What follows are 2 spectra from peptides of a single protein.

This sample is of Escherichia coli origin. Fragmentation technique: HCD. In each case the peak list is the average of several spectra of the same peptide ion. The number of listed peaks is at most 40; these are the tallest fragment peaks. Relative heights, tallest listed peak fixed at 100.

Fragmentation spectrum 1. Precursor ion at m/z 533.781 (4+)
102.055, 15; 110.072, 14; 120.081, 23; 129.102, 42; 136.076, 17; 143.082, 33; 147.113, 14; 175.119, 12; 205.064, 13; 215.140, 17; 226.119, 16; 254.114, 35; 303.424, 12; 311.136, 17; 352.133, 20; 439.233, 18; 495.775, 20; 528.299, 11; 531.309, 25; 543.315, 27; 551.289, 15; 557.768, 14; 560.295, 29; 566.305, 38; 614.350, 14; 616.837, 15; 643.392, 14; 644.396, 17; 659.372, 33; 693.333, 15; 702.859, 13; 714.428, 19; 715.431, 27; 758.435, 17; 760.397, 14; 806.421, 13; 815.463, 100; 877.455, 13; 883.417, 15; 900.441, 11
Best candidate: KALTEANGDIELAIENM[Oxidation]RK (prob. 0.99)
Interpreted peaks:
102.055,E immonium
129.102,y1-H2O
147.113,y1
439.233,y7++
495.775,y8++
528.299,y9-CH4SO++
543.315,b5
551.289,y9-H2O++
560.295,y9++
614.350,b6
616.837,y10++
693.333,y5
702.859,y12++
806.421,y6
877.455,y7
883.417,b9-NH3
900.441,b9

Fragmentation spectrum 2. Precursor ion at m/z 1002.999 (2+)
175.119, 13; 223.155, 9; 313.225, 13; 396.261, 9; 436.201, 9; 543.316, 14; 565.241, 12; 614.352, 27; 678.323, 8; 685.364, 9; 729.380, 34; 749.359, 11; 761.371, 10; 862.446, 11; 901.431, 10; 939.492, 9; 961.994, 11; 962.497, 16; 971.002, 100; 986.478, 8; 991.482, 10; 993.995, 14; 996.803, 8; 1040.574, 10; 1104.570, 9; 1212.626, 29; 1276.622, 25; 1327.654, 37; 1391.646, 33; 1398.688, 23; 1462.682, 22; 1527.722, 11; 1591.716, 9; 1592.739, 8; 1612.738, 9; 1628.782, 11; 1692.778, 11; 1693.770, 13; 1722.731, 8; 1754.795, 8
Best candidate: KALTEAN[Deamidated]GDIELAIENM[Oxidation]R (prob. 0.99)
Interpreted peaks:
175.119,y1
313.225,b3
396.261,b4-H2O
436.201,y3
543.316,b5
565.241,y4
614.352,b6
678.323,y5
685.364,y6-CH4SO
729.380,b7
749.359,y6
862.446,y7
901.431,b9
971.002,parent-CH4SO++
991.482,y8
993.995,parent-H2O++
1040.574,y9-CH4SO
1104.570,y9
1212.626,y11-CH4SO
1276.622,y11
1327.654,y12-CH4SO
1391.646,y12
1398.688,y13-CH4SO
1462.682,y13
1527.722,y14-CH4SO
1591.716,y14
1592.739,y14 isotope
1628.782,y15-CH4SO
1692.778,y15
1693.770,y15 isotope

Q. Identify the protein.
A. Elongation factor Ts (tsf, P0A6P1).

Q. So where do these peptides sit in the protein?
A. KALTEANGDIELAIENMR (25-42), KALTEANGDIELAIENMRK (25-43).

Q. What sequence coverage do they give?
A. Residues covered: 19; residues in the protein: 283; coverage: 7%.